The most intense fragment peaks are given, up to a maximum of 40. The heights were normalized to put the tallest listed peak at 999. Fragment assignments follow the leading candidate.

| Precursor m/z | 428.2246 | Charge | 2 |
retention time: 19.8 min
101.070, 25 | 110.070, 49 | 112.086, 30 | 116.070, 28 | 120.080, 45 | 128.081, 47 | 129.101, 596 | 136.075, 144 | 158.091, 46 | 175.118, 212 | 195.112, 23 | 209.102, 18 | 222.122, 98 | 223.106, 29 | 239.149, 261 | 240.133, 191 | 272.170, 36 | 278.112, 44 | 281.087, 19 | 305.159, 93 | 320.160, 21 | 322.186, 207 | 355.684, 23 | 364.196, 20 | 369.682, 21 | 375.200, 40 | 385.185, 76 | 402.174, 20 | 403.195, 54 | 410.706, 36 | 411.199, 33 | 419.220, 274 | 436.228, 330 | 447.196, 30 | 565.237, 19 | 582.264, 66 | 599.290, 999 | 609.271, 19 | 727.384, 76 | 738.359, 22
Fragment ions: 175.12 is y1 +R, 322.19 is y2 +F, 436.23 is y3 +N, 599.29 is y4 +Y, 727.38 is y5 +K, 364.20 is y5++, 158.09 is y1-NH3, 305.16 is y2-NH3, 582.26 is y4-NH3, 355.68 is y5-NH3++, 239.15 is b3-H2O, 240.13 is b3-NH3, 403.20 is b4-NH3, 101.07 is a2, 419.22 is precursor-H2O++, 278.11 is internal YN, 112.09 is imm(R-NH3), 120.08 is imm(F), 136.08 is imm(Y)
Top hit: AGKYNFR, possible, 60%; else AKGYNFR, unlikely, 15%; else something else, unlikely, 25%
Measured neutral mass: 854.435 Da

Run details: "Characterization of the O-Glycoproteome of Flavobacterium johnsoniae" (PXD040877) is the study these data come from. Organism(s): Flavobacterium johnsoniae UW101. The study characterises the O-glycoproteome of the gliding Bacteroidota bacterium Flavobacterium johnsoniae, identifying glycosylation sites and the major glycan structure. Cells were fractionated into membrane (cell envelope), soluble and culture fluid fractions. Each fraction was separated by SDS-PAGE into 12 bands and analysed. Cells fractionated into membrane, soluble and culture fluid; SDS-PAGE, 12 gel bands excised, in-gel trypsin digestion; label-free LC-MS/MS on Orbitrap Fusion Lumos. Conditions of this sample: strain: UW101; material: soluble fraction; extract: SDS-PAGE gel bands, trypsin digest. Digestion enzyme: trypsin. The mass spectrometer used for acquisition was Orbitrap Fusion Lumos.